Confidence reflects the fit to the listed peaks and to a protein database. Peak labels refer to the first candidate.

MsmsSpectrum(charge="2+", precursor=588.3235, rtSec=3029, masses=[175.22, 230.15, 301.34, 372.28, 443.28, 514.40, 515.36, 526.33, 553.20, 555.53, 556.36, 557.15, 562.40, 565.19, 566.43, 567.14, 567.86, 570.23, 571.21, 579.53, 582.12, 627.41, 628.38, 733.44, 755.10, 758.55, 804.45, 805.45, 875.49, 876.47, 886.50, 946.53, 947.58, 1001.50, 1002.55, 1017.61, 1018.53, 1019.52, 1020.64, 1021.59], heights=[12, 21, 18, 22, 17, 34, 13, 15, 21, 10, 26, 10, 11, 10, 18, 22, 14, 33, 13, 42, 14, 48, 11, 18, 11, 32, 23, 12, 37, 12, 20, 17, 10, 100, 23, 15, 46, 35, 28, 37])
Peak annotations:
y1 175.22
y6 733.44
y7 804.45
y8 875.49
b1 301.34
b2 372.28
b3 443.28
b4 514.40
b5 627.41
b6 758.55
b7 886.50
b8 1001.50
p-H2O++ 579.53
b4 iso1 515.36
b5 iso1 628.38
y7 iso1 805.45
y8 iso1 876.47
b8 iso1 1002.55
Putative peptide: [TMT6plex]-AAAALMQDR
ID confidence: secure
Chemical formula: C46[13C]4H87N14[15N]O15S
Mass error: -0.6 ppm
Intensity explained: 53%
Cleavages seen: 8 of 8
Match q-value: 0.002
Taxon: Homo sapiens
Precursor neutral mass: 1174.632 Da
Order taken from the database: none

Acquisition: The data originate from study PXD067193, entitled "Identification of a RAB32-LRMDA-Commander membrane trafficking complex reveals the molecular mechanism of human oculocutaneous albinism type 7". Organism: Homo sapiens. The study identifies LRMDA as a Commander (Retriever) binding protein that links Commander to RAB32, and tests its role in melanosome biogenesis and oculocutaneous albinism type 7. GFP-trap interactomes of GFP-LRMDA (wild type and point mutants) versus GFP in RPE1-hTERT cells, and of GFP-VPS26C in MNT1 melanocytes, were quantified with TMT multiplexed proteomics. Sample details: material: GFP-trap pulldown from cultured cells; treatment: GFP-trap pull-down; method: TMT 10plex, high-pH fractionated, SPS-MS3, Proteome Discoverer result file. Peptides were produced with trypsin as the protease. Fragmented by CID. Fragment tolerance: 0.5 m/z.